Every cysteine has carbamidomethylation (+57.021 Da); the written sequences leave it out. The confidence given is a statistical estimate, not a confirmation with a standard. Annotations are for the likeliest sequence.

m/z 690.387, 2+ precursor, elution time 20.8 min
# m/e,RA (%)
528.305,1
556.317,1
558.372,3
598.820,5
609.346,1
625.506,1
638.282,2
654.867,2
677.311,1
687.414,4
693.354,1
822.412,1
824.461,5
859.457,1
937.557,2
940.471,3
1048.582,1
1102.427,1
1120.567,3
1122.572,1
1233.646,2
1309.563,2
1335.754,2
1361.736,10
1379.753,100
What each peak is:
mz,ion
558.372,y5
654.867,y11 2+
687.414,y6
693.354,b6
822.412,b7
824.461,y7
937.557,y8
1048.582,y9-H2O
1120.567,b10
1233.646,b11
Proposed peptides:
1. ALEELHEQGILK, probability 0.99
Mods: none | Calculated monoisotopic mass: 1378.7456 Da | Bond coverage: 7 of 11 | Measured neutral mass: 1378.759 Da | Order not fixed by the main ion series: L2-E4, Q8-I10

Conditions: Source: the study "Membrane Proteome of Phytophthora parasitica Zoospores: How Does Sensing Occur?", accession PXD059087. The sample derives from Phytophthora nicotianae. Sample conditions: material: zoospore flagella membrane fraction; time: zoospore stage; medium: V8 liquid medium, then 2% water agar for 7 days, zoospores released in water; extract: membrane-enriched (Mem-PER), SDS-PAGE gel band in-gel tryptic digest. Digestion was done with trypsin. The instrument used was timsTOF Pro.